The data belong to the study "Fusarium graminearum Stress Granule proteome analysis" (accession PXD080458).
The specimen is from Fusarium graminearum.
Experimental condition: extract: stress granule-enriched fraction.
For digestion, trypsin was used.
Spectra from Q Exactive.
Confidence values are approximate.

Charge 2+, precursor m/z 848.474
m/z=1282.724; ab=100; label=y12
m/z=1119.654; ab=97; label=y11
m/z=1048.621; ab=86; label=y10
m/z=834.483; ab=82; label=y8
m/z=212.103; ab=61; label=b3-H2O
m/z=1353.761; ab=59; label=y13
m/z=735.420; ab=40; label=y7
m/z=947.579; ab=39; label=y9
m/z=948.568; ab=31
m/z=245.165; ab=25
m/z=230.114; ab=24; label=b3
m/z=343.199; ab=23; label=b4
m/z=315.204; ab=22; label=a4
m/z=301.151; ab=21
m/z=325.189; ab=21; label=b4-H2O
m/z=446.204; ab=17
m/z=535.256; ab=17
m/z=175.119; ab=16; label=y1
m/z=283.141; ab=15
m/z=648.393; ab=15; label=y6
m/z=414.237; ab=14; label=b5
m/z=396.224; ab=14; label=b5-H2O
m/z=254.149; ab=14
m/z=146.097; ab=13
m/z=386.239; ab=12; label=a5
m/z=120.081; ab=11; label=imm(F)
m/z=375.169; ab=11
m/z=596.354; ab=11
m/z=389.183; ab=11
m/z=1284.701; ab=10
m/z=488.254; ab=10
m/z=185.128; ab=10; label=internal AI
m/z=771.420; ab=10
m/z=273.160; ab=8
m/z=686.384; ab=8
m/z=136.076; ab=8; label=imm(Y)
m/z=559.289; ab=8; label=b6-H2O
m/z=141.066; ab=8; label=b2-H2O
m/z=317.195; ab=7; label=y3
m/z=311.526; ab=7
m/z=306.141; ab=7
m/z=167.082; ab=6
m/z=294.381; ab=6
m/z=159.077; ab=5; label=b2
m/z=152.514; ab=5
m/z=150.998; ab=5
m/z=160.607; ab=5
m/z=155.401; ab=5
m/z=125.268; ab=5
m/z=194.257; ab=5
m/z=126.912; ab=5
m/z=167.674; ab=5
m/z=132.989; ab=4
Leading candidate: ASAIAYATIVSAIFAAR
Probability correct: 0.99
Modified residues: none
Calculated mass: 1694.9356 Da
Cleavages seen: 12 of 16
Source protein: Reticulon-like protein (FUG_LOCUS350199, A0A4U9EIA0)
Location: 86-102
Protein's organism: Gibberella zeae
Neutral mass: 1694.933 Da